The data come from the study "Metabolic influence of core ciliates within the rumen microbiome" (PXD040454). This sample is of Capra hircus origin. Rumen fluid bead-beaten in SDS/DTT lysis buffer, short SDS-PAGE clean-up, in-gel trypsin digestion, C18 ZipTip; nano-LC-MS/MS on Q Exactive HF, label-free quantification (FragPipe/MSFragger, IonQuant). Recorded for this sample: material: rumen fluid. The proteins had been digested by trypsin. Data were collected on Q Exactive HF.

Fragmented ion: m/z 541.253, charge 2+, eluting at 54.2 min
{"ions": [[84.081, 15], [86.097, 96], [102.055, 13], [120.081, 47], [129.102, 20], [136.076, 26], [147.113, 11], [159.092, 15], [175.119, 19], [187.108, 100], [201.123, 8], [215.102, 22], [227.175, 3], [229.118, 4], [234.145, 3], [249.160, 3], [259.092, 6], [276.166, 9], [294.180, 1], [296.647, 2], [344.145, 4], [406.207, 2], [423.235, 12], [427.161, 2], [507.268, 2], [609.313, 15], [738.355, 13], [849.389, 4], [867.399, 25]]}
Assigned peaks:
- 175.119: y1
- 276.166: y2
- 423.235: y3
- 609.313: y4
- 738.355: y5
- 867.399: y6
- 215.102: b2
- 344.145: b3
- 406.207: y3-NH3
- 296.647: y4-NH3^2+
- 849.389: y6-H2O
- 187.108: a2
- 201.123: int. VE-CO
- 229.118: int. VE
- 259.092: int. EE
- 102.055: Imm-E
- 120.081: Imm-F
- 159.092: Imm-W
Sequence: DVEEWFTR
Confidence in the match: almost certain, 99%
PTMs: none
Formula: C49H68N12O16
Theoretical neutral mass: 1080.4876 Da
Cleavages seen: 6 of 7
Species: Capra hircus